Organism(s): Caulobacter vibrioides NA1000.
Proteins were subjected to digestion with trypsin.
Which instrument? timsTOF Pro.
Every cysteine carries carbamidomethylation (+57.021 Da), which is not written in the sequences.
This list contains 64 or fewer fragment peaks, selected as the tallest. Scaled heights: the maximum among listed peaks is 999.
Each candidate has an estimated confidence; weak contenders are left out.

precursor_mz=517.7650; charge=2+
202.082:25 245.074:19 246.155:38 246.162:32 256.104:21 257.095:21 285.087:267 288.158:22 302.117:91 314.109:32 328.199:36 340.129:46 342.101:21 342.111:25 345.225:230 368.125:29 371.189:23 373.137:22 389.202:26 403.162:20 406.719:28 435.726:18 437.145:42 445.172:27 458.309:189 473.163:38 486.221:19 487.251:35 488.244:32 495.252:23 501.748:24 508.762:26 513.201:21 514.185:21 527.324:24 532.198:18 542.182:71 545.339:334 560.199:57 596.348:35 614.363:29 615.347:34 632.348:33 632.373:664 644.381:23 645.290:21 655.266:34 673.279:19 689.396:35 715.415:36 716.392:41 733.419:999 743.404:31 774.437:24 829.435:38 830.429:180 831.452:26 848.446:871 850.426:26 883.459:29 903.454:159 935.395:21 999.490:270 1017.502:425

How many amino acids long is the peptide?
Its length is 9 residues.

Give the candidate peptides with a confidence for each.
WDTSSLVAR
Posterior probability: 0.99
Runners-up: none in contention

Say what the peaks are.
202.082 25 ?
245.074 19 ?
246.155 38 y2+
246.162 32 ?
256.104 21 ?
257.095 21 ?
285.087 267 ?
288.158 22 SSL internal
302.117 91 b2+
314.109 32 ?
328.199 36 y3-NH3+
340.129 46 ?
342.101 21 ?
342.111 25 ?
345.225 230 y3+
368.125 29 ?
371.189 23 ?
373.137 22 ?
389.202 26 TSSL internal
403.162 20 b3+
406.719 28 ?
435.726 18 ?
437.145 42 ?
445.172 27 ?
458.309 189 y4+
473.163 38 ?
486.221 19 ?
487.251 35 ?
488.244 32 ?
495.252 23 ?
501.748 24 ?
508.762 26 parent-H2O++
513.201 21 ?
514.185 21 ?
527.324 24 y5-H2O+
532.198 18 ?
542.182 71 ?
545.339 334 y5+
560.199 57 ?
596.348 35 ?
614.363 29 y6-H2O+
615.347 34 y6-NH3+
632.348 33 ?
632.373 664 y6+
644.381 23 ?
645.290 21 ?
655.266 34 ?
673.279 19 ?
689.396 35 ?
715.415 36 y7-H2O+
716.392 41 y7-NH3+
733.419 999 y7+
743.404 31 ?
774.437 24 ?
829.435 38 ?
830.429 180 y8-H2O+
831.452 26 ?
848.446 871 y8+
850.426 26 ?
883.459 29 ?
903.454 159 ?
935.395 21 ?
999.490 270 ?
1017.502 425 ?

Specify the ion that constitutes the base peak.
m/z 733.419 is due to y7+, that is, the last 7 residues (TSSLVAR), charge 1+.

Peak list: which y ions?
y2, y3, y4, y5, y6, y7 and y8.

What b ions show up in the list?
b2 and b3.